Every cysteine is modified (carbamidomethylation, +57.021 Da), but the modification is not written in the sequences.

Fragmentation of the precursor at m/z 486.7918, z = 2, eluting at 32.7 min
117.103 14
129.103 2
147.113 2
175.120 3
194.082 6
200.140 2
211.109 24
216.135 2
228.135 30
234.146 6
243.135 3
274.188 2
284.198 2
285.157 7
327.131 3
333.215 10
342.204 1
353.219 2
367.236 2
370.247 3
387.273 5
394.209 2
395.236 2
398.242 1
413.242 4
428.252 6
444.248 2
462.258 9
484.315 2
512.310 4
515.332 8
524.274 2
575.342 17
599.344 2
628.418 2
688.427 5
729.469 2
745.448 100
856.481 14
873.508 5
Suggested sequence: VQGILEVSK
Conf.: 99%
Matched intensity: 80%
Cleavages seen: 8 of 8
Source protein: ATP-dependent (S)-NAD(P)H-hydrate dehydratase (NAXD, Q8IW45)
Residues: 164-172
Taxon: Homo sapiens
Order not shown by the fragments: none
Fragment annotation: 745.448: y7 | 228.135: b2 | 211.109: b2-NH3 | 575.342: y5 | 856.481: y8-NH3 | 333.215: y3 | 462.258: y4 | 285.157: b3 | 234.146: y2 | 428.252: y8-H2O++ | 688.427: y6 | 873.508: y8 | 413.242: GILE internal | 243.135: LE internal | 370.247: a4 | 444.248: y4-H2O | 200.140: a2 | 147.113: y1 | 284.198: GIL internal | 216.135: y2-H2O | 129.103: y1-H2O | 342.204: LEV internal | 398.242: b4

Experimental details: Sample species: Homo sapiens. Fragmentation used: HCD.